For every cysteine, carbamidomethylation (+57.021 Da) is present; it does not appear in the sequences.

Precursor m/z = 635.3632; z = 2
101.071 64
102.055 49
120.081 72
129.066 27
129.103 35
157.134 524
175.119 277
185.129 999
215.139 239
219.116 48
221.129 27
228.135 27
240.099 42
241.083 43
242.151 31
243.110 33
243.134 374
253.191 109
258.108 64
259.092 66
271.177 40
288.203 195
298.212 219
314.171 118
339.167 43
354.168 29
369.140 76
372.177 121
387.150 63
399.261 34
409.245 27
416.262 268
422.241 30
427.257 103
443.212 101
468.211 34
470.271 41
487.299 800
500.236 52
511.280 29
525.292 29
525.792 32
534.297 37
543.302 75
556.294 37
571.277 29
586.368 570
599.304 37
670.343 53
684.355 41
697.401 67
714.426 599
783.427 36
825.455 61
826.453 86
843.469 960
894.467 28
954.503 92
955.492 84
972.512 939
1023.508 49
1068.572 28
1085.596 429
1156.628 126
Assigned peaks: y1 (175.119), y2 (288.203), y3 (416.262), y4 (487.299), y5 (586.368), y6 (714.426), y7 (843.469), y7^2 (422.241), y8 (972.512), y9 (1085.596), y9^2 (543.302), y10 (1156.628), b2 (185.129), b3 (298.212), b4 (427.257), b5 (556.294), b6 (684.355), b7 (783.427), y2-NH3 (271.177), y4-NH3 (470.271), y6-NH3 (697.401), y7-H2O (825.455), y8-H2O (954.503), y8-NH3 (955.492), y9-NH3 (1068.572), y9-H2O^2 (534.297), b4-H2O (409.245), a2 (157.134), a4 (399.261), int. LE-CO (215.139), int. QV (228.135), int. EQ-H2O (240.099), int. EE-H2O (241.083), int. QL (242.151), int. LE (243.134), int. EQ (258.108), int. EE (259.092), int. ALE (314.171), int. LEE-H2O (354.168), int. EEQ-H2O (369.140), int. LEE (372.177), int. EEQ (387.150), int. ALEE (443.212), int. LEEQ (500.236), imm(Q) (101.071), imm(E) (102.055)
Candidates:
1. LALEEQVAQLR | very high
PTMs: none | Monoisotopic mass: 1268.7089 Da | Intensity explained: 92% | Bond coverage: 10 of 10 | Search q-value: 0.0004 | Protein match: ATPase (C7S16_2570, A0AAW9D103) | Protein positions: 27-37 | Species: Burkholderia thailandensis

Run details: Species listed for the study: Homo sapiens and Burkholderia thailandensis. Sample conditions: extract: total lysate (input); fraction: gel band 10. Protease used: trypsin. The peptides were measured on Q Exactive.